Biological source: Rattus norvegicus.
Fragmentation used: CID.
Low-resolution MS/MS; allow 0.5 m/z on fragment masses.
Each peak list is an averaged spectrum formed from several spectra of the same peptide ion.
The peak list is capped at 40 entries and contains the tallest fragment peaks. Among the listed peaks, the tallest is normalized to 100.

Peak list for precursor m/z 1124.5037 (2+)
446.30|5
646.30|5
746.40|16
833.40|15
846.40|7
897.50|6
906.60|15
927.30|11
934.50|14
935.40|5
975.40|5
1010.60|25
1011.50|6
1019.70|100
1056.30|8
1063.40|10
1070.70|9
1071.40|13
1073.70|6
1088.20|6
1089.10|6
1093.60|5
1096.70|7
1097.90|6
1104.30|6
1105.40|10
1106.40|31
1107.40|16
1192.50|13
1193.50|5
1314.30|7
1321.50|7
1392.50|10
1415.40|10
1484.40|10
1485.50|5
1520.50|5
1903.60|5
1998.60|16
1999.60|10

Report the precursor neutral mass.
It comes to 2246.993 Da, via (m/z − 1.00728) × 2.

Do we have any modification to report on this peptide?
Affirmative: cyclisation to pyroglutamate on Q1.

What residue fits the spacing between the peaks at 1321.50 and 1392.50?
The residue matching the gap of 71.00 is alanine (A), residue mass 71.04.

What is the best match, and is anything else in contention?
Q(-17.03)VPEGSFQAEEETSGDQTLGR - very strong, 99%

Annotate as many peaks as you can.
y4 at 446.30, y7 at 746.40, y8 at 833.40, y17-H2O++ at 897.50, y17++ at 906.60, b9 at 927.30, y9 at 934.50, y9 isotope at 935.40, y19-H2O++ at 1010.60, y19++ at 1019.70, b10 at 1056.30, y10 at 1063.40, y11 at 1192.50, y11 isotope at 1193.50, b12 at 1314.30, y12 at 1321.50, y13 at 1392.50, b13 at 1415.40, b14-H2O at 1484.40, y14 at 1520.50, b18 at 1903.60, b19-H2O at 1998.60, b19-H2O isotope at 1999.60

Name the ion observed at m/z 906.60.
The signal at m/z 906.60 corresponds to y17++, namely the last 17 residues (GSFQAEEETSGDQTLGR), charge 2+.

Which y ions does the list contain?
y4, y7, y8, y9, y10, y11, y12, y13, y14, y17 and y19.

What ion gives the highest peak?
The peak at m/z 1019.70 is assigned to y19++, which represents the last 19 residues (PEGSFQAEEETSGDQTLGR), charge 2+.

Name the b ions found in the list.
b9, b10, b12, b13 and b18.